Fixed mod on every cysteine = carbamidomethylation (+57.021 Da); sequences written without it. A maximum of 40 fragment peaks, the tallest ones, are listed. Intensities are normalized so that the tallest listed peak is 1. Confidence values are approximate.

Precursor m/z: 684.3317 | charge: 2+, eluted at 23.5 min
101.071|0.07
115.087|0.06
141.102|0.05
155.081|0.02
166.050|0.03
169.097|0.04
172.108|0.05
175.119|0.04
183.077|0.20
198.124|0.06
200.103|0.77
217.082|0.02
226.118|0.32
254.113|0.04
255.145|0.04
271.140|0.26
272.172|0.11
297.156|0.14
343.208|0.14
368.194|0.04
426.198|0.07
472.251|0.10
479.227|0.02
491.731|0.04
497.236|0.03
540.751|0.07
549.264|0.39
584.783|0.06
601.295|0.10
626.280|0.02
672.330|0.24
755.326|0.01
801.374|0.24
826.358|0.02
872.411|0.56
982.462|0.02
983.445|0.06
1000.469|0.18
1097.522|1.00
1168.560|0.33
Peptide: AQAPQAEAEEAPR [very high, 99%]
Calculated mass: 1366.6477 Da; Backbone bonds with an ion: 11 of 12
Ion assignments:
mz,ion
175.119,y1
272.172,y2
343.208,y3
472.251,y4
601.295,y5
672.330,y6
801.374,y7
872.411,y8
1000.469,y9
1097.522,y10
549.264,y10^2
1168.560,y11
584.783,y11^2
200.103,b2
271.140,b3
368.194,b4
255.145,y2-NH3
982.462,y9-H2O
983.445,y9-NH3
491.731,y9-H2O^2
540.751,y10-NH3^2
183.077,b2-NH3
254.113,b3-NH3
479.227,b5-NH3
172.108,a2
141.102,int. AP-CO
169.097,int. AP
198.124,int. PQ-CO
226.118,int. PQ
297.156,int. QAP
426.198,int. PQAE
497.236,int. PQAEA
626.280,int. PQAEAE
101.071,Q immonium

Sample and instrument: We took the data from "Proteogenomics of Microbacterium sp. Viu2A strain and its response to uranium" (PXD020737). Sampled organism(s): Microbacterium sp. Protein cleavage by trypsin. Instrument of acquisition: Q Exactive HF.